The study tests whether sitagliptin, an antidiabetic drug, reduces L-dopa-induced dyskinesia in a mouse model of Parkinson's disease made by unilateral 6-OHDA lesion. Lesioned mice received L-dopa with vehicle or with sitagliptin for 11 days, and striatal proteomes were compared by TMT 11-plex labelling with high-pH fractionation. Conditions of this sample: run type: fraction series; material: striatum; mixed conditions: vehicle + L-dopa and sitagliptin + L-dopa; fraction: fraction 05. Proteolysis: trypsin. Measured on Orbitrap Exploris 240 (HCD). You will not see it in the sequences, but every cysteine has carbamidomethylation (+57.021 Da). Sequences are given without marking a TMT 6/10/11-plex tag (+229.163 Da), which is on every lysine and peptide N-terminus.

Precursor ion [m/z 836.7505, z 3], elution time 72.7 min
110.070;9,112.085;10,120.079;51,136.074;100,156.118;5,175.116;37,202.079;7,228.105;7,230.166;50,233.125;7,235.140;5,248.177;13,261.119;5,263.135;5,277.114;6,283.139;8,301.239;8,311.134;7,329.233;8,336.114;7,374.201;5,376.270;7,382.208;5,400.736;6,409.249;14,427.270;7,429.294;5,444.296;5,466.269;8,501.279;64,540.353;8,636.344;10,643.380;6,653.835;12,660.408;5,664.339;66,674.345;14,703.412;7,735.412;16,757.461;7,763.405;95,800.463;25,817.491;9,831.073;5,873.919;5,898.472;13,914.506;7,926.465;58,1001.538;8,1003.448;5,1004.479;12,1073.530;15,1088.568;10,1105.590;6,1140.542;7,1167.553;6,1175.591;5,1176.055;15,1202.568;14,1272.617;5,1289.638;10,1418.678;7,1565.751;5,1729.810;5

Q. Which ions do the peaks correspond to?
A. 175.12 y1+ | 444.30 y3+ | 817.49 y6+ | 409.25 y6++ | 466.27 y7++ | 1105.59 y9+ | 653.84 y11++ | 1004.48 y16++ | 329.23 b1+ | 501.28 b3+ | 664.34 b4+ | 763.41 b5+ | 926.47 b6+ | 1073.53 b7+ | 1202.57 b8+ | 427.27 y3-NH3+ | 540.35 y4-NH3+ | 703.41 y5-NH3+ | 800.46 y6-NH3+ | 400.74 y6-NH3++ | 914.51 y7-NH3+ | 1001.54 y8-NH3+ | 1088.57 y9-NH3+ | 1175.59 y10-NH3+ | 1289.64 y11-NH3+ | 1418.68 y12-NH3+ | 1565.75 y13-NH3+ | 301.24 a1+ | 636.34 a4+ | 735.41 a5+ | 898.47 a6+ | 831.07 precursor-NH3+++ | 202.08 internal NS | 233.13 internal PY-CO | 235.14 internal YV-CO | 261.12 internal PY | 263.14 internal YV | 277.11 internal FE | 283.14 internal YF-CO | 311.13 internal YF | 336.11 internal GDY | 374.20 internal PYL | 643.38 internal PYLIR | 112.09 immonium R-NH3 | 120.08 immonium F | 136.07 immonium Y | 230.17 cleaved tag

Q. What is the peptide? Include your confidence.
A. VGDYVYFENSSSNPYLIRR - 0.99

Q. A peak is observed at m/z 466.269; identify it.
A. m/z 466.269 = y7++; the last 7 residues (NPYLIRR), charge 2+.

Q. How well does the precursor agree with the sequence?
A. From the calculated m/z, 836.7622, an error of -14.0 ppm follows.

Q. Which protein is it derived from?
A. Metastasis-associated protein MTA1 (Mta1, Q8K4B0), residues 8 to 26; number of other genes with the same peptide: 1.